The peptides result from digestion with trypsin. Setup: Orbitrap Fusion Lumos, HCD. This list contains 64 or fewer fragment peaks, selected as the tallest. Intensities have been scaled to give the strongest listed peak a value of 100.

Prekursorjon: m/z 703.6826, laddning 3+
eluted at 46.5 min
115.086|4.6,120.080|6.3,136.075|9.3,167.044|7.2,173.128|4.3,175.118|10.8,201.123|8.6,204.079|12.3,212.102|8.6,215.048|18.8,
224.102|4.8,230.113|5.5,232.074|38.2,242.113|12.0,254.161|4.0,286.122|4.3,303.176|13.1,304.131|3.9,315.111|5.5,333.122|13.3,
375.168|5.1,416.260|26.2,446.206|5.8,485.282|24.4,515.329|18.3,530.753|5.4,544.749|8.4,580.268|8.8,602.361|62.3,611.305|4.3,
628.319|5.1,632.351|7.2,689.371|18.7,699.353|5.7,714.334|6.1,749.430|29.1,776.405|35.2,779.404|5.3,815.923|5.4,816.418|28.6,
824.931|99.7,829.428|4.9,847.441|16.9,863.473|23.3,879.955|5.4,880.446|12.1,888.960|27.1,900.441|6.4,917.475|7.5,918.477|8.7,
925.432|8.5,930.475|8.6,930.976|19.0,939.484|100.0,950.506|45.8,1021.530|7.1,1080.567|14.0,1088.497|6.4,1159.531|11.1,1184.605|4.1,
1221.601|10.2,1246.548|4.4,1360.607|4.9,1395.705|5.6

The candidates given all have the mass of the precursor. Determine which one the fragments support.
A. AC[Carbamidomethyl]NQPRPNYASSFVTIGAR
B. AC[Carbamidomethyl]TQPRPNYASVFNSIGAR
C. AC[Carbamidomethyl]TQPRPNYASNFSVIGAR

Best fit: C
Matched b and y ions by option: 5 for A, 21 for B and 23 for C.

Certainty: 0.99
Labelled peaks:
| m/z | ion |
|---|---|
| 175.118 | y1 |
| 303.176 | y3 |
| 416.260 | y4 |
| 515.329 | y5 |
| 602.361 | y6 |
| 749.430 | y7 |
| 863.473 | y8 |
| 950.506 | y9 |
| 1184.605 | y11 |
| 1395.705 | y13 |
| 776.405 | y14 2+ |
| 824.931 | y15 2+ |
| 888.960 | y16 2+ |
| 939.484 | y17 2+ |
| 232.074 | b2 |
| 333.122 | b3 |
| 714.334 | b6 |
| 925.432 | b8 |
| 1088.497 | b9 |
| 544.749 | b9 2+ |
| 1159.531 | b10 |
| 580.268 | b10 2+ |
| 1360.607 | b12 |
| 815.923 | y15-H2O 2+ |
| 816.418 | y15-NH3 2+ |
| 879.955 | y16-H2O 2+ |
| 880.446 | y16-NH3 2+ |
| 930.475 | y17-H2O 2+ |
| 930.976 | y17-NH3 2+ |
| 315.111 | b3-H2O |
| 204.079 | a2 |
| 212.102 | int(PN) |
| 230.113 | int(TQ) |
| 254.161 | int(PR) |
| 375.168 | int(PNY) |
| 446.206 | int(PNYA) |
| 628.319 | int(PRPNY) |
| 699.353 | int(PRPNYA) |
| 120.080 | F immonium |
| 136.075 | Y immonium |